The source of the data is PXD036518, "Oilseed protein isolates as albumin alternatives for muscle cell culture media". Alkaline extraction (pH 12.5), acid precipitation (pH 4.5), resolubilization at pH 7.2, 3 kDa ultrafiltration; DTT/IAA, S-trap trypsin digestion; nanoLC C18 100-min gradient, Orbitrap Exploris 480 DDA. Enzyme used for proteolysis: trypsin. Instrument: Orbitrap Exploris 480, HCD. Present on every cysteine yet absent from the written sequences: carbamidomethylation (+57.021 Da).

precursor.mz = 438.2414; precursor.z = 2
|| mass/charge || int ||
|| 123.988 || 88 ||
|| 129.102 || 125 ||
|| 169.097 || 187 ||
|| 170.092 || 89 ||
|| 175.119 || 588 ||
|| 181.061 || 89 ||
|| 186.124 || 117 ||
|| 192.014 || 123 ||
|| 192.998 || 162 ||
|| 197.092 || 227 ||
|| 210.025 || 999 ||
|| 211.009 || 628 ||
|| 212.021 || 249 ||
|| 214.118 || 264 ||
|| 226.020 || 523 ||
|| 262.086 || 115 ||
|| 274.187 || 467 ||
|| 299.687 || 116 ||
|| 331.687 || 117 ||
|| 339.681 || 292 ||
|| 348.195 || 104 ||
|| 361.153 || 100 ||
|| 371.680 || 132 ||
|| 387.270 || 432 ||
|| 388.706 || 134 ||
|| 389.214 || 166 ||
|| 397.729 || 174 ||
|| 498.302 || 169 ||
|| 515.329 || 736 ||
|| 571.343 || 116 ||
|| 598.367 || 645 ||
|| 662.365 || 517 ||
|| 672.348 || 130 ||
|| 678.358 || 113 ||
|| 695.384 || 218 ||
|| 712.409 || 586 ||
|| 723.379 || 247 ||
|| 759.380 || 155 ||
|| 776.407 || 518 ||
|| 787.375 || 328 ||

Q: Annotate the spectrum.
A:
175.119 → y1
274.187 → y2
387.270 → y3
515.329 → y4
662.365 → y5
331.687 → y5²⁺
776.407 → y6
388.706 → y6²⁺
214.118 → b2
361.153 → b3
498.302 → y4-NH3
598.367 → y5-CH4SO
299.687 → y5-CH4SO²⁺
712.409 → y6-CH4SO
759.380 → y6-NH3
197.092 → b2-NH3
186.124 → a2
262.086 → internal-NM[+15.9949]

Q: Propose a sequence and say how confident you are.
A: VNM[+15.9949]QIVR [secure, 99%]

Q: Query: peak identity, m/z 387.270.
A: m/z 387.270 = y3; the last 3 residues (IVR), charge 1+.

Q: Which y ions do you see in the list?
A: y1, y2, y3, y4, y5 and y6.

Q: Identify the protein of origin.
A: Glycinin G2 (GY2, P04405, Glycine max), residues 232 to 238.